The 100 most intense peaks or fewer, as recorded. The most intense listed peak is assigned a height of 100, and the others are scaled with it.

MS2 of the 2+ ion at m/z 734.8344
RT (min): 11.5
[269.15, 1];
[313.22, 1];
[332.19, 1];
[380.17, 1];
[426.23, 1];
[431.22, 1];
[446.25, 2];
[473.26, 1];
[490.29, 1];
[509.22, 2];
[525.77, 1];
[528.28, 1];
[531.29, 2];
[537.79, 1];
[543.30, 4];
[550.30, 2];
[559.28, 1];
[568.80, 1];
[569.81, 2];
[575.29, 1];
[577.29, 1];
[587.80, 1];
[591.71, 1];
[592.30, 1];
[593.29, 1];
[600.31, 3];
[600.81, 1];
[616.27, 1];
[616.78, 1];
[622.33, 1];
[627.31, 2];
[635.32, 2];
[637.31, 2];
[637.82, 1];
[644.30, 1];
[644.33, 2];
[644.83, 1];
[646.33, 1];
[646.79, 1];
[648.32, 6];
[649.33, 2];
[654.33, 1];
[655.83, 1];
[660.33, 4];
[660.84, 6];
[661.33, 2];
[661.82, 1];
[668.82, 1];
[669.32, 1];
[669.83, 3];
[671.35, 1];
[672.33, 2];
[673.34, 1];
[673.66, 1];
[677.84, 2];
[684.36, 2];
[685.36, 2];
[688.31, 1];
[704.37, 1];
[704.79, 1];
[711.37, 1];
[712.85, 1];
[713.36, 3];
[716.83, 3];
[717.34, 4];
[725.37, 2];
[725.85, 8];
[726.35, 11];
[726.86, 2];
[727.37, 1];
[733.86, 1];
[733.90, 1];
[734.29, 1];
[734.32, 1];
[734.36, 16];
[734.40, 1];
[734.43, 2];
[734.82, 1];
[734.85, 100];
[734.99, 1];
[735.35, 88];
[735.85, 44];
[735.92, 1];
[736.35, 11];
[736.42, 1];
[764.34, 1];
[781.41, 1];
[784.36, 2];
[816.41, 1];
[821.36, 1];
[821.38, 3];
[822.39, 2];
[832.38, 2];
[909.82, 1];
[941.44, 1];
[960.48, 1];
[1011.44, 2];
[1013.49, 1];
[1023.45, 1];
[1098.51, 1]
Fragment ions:
- y3 +TEM, 380.17
- y4 +E, 509.22
- y5 +K, 637.31
- y7 +PS, 821.38
- y9 +MA, 1023.45
- b4, 446.25
- b5 +M, 577.29
- b6 +A, 648.32
- b8 +PS, 832.38
- b9 +K, 960.48
- b12^2 +ETE, 660.33
- b3-H2O, 313.22
- b5-H2O, 559.28
- precursor-H2O^2, 725.85
- b6 isotope, 649.33
- y7 isotope, 822.39
Ranked matches:
* KTTDMAPSKETEM	99%
Molecular formula: C59H101N15O24S2; Calculated mass: 1467.6585 Da; Matched intensity: 10%; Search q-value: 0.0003; Residues whose order the peaks leave open: K1-D4, P7-S8, T11-E12

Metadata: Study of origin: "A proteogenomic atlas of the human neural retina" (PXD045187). Taxon: Homo sapiens. The sample: material: neural retina; clinical group: healthy (no visual impairment). Proteolytic enzyme: chymotrypsin. Run on timsTOF Pro 2. Fragments were measured at unit resolution, so match them within 0.5 m/z.